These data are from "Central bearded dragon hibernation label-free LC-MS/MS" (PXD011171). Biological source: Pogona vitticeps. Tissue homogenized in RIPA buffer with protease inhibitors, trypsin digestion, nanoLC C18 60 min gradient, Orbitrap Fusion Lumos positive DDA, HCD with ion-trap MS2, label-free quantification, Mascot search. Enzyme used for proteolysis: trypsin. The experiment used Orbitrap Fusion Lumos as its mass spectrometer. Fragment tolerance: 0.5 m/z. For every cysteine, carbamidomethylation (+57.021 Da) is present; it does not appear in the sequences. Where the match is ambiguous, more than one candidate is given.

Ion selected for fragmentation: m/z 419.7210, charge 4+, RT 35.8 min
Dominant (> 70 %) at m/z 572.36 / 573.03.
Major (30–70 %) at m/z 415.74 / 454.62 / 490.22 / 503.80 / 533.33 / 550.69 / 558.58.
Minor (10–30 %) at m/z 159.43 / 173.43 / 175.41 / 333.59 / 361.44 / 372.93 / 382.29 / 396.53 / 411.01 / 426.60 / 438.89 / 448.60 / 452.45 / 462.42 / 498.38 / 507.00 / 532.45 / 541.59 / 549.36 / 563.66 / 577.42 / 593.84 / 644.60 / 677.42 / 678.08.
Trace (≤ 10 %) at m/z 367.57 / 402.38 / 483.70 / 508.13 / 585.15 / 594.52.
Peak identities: y1 = 175.41; y5 = 533.33; y9^2 = 507.00; y10^2 = 550.69; y11^2 = 593.84; y11^3 = 396.53; b3 = 361.44; b4 = 490.22; b5 = 577.42; b8^2 = 454.62; b9^2 = 503.80; b10^2 = 572.36; y4-H2O = 402.38
Best candidate: RFGESSSRVHLSSAR (very high, 99%)
PTMs: none
Molecular formula: C69H114N26O23
Calculated mass: 1674.8550 Da
Mass error: -0.1 ppm
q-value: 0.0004
Species: Pogona vitticeps